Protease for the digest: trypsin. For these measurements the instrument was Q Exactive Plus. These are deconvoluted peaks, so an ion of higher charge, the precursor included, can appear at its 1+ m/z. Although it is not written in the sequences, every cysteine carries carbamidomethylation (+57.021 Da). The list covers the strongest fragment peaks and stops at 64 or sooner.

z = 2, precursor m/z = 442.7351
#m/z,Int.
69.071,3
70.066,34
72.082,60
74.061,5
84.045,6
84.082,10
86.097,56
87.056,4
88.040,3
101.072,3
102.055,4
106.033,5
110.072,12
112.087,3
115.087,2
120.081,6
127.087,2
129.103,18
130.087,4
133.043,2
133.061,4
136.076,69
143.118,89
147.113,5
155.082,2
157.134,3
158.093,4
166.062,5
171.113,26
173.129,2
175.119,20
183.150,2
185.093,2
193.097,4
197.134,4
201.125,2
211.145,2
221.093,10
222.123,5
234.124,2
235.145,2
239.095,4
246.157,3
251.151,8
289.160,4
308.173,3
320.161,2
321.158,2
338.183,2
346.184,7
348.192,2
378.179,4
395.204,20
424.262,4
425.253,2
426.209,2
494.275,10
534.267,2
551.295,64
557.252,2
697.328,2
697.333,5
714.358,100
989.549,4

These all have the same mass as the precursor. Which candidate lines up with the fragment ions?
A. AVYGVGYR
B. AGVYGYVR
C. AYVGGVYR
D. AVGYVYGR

Answer: A

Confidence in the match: 0.99
Fragment annotation: 175.119 is y1; 338.183 is y2; 395.204 is y3; 494.275 is y4; 551.295 is y5; 714.358 is y6; 171.113 is b2; 158.093 is y1-NH3; 321.158 is y2-NH3; 378.179 is y3-NH3; 534.267 is y5-NH3; 697.333 is y6-NH3; 143.118 is a2; 193.097 is int YG-CO; 221.093 is int YG; 320.161 is int VYG; 72.082 is imm V; 112.087 is imm R-NH3; 136.076 is imm Y